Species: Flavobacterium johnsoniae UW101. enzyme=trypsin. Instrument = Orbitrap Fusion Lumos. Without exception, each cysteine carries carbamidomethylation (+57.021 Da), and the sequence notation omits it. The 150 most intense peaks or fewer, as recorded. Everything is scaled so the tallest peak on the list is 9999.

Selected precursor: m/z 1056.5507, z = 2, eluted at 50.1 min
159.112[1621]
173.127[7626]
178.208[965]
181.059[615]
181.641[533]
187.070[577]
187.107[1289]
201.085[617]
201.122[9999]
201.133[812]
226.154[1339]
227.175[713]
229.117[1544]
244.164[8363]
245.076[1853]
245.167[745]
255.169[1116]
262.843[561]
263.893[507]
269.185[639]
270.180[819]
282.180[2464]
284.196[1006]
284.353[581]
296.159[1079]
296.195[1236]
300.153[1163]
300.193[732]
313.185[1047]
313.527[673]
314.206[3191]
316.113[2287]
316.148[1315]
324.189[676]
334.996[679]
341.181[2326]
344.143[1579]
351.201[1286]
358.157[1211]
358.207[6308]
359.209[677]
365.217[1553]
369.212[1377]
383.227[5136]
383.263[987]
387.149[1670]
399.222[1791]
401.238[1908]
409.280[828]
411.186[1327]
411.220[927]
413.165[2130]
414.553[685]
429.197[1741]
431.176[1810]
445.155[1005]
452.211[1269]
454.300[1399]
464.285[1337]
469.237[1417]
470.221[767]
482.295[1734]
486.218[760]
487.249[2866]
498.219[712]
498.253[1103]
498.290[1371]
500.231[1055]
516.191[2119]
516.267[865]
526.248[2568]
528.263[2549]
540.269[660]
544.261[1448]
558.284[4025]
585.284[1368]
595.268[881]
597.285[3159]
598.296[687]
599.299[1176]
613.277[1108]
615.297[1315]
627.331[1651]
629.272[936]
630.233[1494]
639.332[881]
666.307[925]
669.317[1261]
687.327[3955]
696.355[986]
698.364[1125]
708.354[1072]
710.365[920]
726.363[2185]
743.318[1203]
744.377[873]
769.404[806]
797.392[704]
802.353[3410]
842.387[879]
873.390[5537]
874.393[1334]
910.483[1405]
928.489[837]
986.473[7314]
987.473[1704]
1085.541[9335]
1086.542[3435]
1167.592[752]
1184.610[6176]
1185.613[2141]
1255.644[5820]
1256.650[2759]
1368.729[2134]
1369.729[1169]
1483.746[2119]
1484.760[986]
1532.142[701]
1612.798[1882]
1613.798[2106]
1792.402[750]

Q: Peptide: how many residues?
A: The peptide has 20 residues.

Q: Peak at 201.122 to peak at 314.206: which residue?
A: The residue mass of leucine or isoleucine (L/I) is 113.084, which matches the gap of 113.084.

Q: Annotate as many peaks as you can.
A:
244.164  y2
358.207  y3
487.249  y4
558.284  y5
687.327  y6
802.353  y7
873.390  y8
986.473  y9
1085.541  y10
1184.610  y11
1255.644  y12
1368.729  y13
1483.746  y14
1612.798  y15
201.122  b2
314.206  b3
401.238  b4
744.377  b7
928.489  b9
226.154  y2-H2O
341.181  y3-NH3
469.237  y4-H2O
470.221  y4-NH3
669.317  y6-H2O
1167.592  y11-NH3
296.195  b3-H2O
383.227  b4-H2O
482.295  b5-H2O
726.363  b7-H2O
910.483  b9-H2O
173.127  a2
159.112  int. SV-CO
187.070  int. AD
187.107  int. SV
201.085  int. EA
227.175  int. IL
229.117  int. VE
245.076  int. ED
270.180  int. AVV
282.180  int. LSV-H2O
284.196  int. LAV
300.153  int. DLA
300.193  int. LSV
316.113  int. ADE
316.148  int. SVE
344.143  int. VED
358.157  int. EDL
383.263  int. LAVV
387.149  int. ADEA
399.222  int. DLAV
429.197  int. EDLA
431.176  int. SVED
445.155  int. DEAE
245.167  y2 isotope
359.209  y3 isotope
874.393  y8 isotope
987.473  y9 isotope
1086.542  y10 isotope
1185.613  y11 isotope
1256.650  y12 isotope
1369.729  y13 isotope
1484.760  y14 isotope
1613.798  y15 isotope

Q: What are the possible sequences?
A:
- SILSVEDLAVVIADEAENPK, 99%

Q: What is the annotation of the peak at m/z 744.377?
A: At m/z 744.377: b7, corresponding to the first 7 residues (SILSVED), charge 1+.